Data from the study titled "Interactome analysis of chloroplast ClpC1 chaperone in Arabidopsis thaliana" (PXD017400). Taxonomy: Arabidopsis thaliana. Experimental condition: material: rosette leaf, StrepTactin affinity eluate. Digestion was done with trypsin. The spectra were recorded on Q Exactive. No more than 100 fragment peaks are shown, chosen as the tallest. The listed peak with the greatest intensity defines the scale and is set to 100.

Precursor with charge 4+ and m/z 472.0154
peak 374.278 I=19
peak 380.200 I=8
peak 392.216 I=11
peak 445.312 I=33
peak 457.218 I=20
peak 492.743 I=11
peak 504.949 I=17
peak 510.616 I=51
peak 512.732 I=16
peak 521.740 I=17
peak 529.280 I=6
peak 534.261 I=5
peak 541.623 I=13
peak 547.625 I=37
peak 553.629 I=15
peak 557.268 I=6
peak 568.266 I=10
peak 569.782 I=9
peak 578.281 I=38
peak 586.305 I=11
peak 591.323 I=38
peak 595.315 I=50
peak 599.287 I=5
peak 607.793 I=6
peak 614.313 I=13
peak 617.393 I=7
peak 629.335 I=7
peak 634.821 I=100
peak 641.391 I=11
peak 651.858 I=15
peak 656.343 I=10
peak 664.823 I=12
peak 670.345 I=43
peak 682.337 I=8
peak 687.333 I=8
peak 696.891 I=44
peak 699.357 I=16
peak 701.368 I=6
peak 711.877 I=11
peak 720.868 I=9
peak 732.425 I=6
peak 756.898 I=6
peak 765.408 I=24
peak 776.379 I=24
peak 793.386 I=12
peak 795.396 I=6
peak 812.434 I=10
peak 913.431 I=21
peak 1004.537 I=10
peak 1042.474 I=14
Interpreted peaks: 374.28 [y3 +VKK], 445.31 [y4 +A], 617.39 [y6 +AT], 732.43 [y7 +D], 696.89 [y12++], 765.41 [y13++ +H], 510.62 [y13+++], 553.63 [y14+++ +E], 591.32 [y15+++ +L], 656.34 [b5], 812.43 [b6 +R], 634.82 [b10++], 670.35 [b11++ +A], 720.87 [b12++ +T], 756.90 [y13-NH3++]
Match: ILEHYRPPFDATAVKK [0.99]
PTMs: none | Monoisotopic mass: 1884.0258 Da | Matched intensity: 46% | Backbone bonds with an ion: 11 of 15 | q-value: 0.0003 | Protein's organism: Arabidopsis thaliana | Measured neutral mass: 1884.032 Da